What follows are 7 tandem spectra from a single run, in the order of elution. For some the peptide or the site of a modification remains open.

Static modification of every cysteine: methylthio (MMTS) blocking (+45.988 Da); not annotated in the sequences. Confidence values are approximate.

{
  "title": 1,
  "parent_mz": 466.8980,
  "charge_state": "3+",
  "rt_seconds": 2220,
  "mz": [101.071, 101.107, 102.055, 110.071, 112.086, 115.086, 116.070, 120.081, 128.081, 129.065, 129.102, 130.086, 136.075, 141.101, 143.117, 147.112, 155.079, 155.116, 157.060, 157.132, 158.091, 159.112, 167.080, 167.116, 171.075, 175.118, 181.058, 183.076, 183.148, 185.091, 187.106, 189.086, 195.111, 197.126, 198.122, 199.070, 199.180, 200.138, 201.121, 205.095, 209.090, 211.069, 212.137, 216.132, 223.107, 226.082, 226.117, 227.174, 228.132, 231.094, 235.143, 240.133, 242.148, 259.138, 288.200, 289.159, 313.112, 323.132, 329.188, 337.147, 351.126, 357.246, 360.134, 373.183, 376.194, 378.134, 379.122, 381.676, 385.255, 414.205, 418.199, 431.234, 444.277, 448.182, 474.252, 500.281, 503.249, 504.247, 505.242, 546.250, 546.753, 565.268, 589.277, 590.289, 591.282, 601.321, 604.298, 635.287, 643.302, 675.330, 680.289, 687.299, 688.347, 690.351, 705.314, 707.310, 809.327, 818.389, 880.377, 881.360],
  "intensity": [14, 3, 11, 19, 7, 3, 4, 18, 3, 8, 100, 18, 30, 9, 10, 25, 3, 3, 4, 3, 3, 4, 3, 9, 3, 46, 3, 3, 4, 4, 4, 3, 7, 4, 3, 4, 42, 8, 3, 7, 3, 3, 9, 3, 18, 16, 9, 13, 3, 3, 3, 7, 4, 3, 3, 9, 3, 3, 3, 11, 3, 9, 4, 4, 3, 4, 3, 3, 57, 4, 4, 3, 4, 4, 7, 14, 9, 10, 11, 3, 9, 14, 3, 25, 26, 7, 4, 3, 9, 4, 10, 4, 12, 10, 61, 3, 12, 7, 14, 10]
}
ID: KFNKAEDFQDR isolated at M+1, fairly confident
Assigned peaks: Q immonium (101.071) | a1 (101.107) | E immonium (102.055) | R-NH3 immonium (112.086) | F immonium (120.081) | y1-NH3 (158.091) | y1 (175.118) | b2-NH3 (259.138) | b3-NH3 (373.183) | y3 (418.199) | b9-NH3^2+ (546.250) | b9-NH3^2+ M+1 (546.753) | y4 (565.268) | y10^2+ (635.287) | y5 (680.289) | y6 (809.327) | y7 (880.377)

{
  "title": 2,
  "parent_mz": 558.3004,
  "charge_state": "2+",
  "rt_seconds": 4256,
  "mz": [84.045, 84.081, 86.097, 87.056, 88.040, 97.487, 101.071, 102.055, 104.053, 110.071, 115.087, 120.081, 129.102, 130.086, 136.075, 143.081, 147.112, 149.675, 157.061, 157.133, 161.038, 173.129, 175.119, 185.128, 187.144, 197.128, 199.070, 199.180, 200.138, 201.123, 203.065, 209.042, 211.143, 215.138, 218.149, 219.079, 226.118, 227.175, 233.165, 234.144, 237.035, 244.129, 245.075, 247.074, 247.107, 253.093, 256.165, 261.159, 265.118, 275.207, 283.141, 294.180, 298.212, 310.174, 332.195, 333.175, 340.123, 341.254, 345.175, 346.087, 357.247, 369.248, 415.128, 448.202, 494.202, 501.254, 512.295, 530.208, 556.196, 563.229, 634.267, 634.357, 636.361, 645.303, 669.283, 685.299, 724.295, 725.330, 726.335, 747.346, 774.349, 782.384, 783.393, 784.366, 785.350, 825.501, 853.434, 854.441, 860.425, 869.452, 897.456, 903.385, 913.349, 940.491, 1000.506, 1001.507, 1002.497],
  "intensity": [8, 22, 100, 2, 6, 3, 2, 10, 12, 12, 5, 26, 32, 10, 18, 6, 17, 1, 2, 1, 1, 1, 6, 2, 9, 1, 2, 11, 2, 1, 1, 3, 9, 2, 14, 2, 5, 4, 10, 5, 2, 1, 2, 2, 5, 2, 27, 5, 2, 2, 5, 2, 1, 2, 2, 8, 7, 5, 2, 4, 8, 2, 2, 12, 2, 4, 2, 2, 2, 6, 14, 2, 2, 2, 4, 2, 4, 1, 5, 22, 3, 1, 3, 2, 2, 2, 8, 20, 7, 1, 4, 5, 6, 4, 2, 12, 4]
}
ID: AALILADN[Deamidated]DAK, confident
Assigned peaks: K-NH3 immonium (84.081) | L/I immonium (86.097) | D immonium (88.040) | a2 (115.087) | y1-H2O (129.102) | y1-NH3 (130.086) | b2 (143.081) | y1 (147.112) | y2-H2O (200.138) | y2-NH3 (201.123) | y2 (218.149) | b3 (256.165) | int ALI (298.212) | y3 (333.175) | a4 (341.254) | int DN[Deamidated]D (346.087) | b4 (369.248) | y4 (448.202) | y5 (563.229) | y6 (634.267) | y7 (747.346) | y8 (860.425)

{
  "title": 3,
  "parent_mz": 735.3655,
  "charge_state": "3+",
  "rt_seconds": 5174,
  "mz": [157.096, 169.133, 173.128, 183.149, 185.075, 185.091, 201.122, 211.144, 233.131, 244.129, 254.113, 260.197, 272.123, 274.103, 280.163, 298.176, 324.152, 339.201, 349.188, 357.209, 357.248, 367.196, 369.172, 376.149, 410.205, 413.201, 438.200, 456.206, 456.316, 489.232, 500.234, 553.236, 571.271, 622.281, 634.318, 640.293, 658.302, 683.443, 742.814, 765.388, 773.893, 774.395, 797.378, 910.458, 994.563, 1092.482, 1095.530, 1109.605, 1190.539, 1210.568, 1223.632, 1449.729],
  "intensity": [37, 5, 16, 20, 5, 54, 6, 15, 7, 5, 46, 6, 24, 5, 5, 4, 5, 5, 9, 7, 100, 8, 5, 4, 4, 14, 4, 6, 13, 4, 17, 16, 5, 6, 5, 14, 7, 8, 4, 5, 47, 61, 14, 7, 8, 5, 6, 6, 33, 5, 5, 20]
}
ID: SPSIDASPPENN[Deamidated]SSHNIVPIK, leaning; or SPSIDASPPEN[Deamidated]NSSHNIVPIK, doubtful
The site of the modification is ambiguous.
Assigned peaks for the leading candidate: a2 (157.096) | int SI-CO (173.128) | int PI-CO (183.149) | b2 (185.091) | int SI (201.122) | int PI (211.144) | a3 (244.129) | b3-H2O (254.113) | y2 (260.197) | b3 (272.123) | int DAS (274.103) | int PSI-H2O (280.163) | int PSI (298.176) | int PPE (324.152) | y3 (357.248) | b4-H2O (367.196) | int PSID (413.201) | int PPEN (438.200) | y4 (456.316) | b5 (500.234) | b6 (571.271) | b7-H2O (640.293) | b7 (658.302) | y6 (683.443) | y14-NH3^2+ (765.388) | y14^2+ (773.893) | y14^2+ M+1 (774.395) | y9 (994.563) | y11 (1223.632) | y13 (1449.729)

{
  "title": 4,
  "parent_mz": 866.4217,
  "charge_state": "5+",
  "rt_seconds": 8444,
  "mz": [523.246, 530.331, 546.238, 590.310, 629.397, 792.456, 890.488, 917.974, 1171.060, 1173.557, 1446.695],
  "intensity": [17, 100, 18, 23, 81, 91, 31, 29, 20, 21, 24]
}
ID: LKPNAPFQYEGPFHVQETM[Oxidation]DFPYKPEANNEYVLLER isolated at M+1, tentative
Assigned peaks: y4 (530.331) | y5 (629.397) | y6 (792.456) | y15^2+ (917.974) | b20^2+ (1173.557) | y12 (1446.695)

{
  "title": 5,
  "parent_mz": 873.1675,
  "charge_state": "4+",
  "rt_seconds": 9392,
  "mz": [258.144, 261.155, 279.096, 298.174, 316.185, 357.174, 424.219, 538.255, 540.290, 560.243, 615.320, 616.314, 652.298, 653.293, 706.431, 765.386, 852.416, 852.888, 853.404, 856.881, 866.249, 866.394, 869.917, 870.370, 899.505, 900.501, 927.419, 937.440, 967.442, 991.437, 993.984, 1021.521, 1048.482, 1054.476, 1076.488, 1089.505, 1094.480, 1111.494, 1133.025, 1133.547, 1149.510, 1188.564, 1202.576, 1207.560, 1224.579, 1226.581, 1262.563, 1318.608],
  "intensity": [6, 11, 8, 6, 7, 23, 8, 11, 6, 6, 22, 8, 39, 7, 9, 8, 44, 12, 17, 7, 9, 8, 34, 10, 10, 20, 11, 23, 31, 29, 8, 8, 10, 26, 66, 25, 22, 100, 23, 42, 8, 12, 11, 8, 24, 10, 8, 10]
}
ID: YDPEDKDLIHHCNILELGLIGSDSINNYNK isolated at M+1, confident
Assigned peaks: int IGS (258.144) | y2 (261.155) | b2 (279.096) | y3 (424.219) | y4 (538.255) | y5 (652.298) | y6 (765.386) | y7 (852.416) | b14^2+ (870.370) | y8 (967.442) | b16^2+ (991.437) | y9 (1054.476) | b18^2+ (1076.488) | b9 (1089.505) | y10-NH3 (1094.480) | y10 (1111.494) | b19^2+ (1133.025) | y11-NH3 (1207.560) | y11 (1224.579)

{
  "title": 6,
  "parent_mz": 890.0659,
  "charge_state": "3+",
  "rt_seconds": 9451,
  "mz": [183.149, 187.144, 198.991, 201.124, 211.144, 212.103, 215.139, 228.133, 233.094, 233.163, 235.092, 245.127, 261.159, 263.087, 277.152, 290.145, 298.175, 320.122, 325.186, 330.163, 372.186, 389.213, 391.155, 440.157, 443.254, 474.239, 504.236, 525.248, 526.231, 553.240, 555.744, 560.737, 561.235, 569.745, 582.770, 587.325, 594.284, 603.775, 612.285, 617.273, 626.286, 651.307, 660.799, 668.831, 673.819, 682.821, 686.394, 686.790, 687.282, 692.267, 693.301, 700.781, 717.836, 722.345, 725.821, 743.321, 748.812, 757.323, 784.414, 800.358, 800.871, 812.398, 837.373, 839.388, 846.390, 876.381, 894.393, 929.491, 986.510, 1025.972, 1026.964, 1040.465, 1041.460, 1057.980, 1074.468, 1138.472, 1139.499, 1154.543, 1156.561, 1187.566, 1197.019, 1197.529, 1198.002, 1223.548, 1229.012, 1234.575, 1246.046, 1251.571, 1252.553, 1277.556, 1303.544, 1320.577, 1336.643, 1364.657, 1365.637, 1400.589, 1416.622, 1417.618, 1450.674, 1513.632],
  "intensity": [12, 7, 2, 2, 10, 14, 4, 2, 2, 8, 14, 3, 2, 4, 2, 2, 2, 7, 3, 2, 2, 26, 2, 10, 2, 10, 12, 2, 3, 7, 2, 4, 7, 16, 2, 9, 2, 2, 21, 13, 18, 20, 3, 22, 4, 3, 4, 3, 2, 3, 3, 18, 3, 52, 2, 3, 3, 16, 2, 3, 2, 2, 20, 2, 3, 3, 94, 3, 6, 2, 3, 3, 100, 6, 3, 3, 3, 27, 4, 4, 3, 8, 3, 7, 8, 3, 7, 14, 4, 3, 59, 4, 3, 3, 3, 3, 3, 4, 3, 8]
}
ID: no reliable match

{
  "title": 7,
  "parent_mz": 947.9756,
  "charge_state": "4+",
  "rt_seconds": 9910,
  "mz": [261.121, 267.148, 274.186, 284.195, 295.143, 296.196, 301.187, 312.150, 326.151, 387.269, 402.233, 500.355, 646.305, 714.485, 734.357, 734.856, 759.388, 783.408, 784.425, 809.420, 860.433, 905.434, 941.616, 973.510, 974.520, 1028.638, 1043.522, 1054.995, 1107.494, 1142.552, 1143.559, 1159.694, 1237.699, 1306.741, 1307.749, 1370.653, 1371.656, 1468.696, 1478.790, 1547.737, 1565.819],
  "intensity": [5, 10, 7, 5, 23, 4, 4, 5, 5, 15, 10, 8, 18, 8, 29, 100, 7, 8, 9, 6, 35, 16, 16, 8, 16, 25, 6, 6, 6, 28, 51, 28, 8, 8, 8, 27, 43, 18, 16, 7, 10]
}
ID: FFIEDVDKTLNELLAAEDTDKNYQITIEDTGPK isolated at M+3, fairly confident
Assigned peaks: a2 (267.148) | b2 (295.143) | y3 (301.187) | y4 (402.233) | y6 (646.305) | y7 (759.388) | y8 (860.433) | y9 (973.510) | y9 M+1 (974.520) | y19^2+ (1054.995)

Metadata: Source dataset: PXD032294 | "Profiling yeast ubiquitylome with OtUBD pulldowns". The material is from Saccharomyces cerevisiae. Sample details: material: whole cell lysate, affinity pulldown eluate; medium: YPD; time: mid-exponential phase. Peptides were produced with trypsin as the protease. Spectra were acquired on Q Exactive.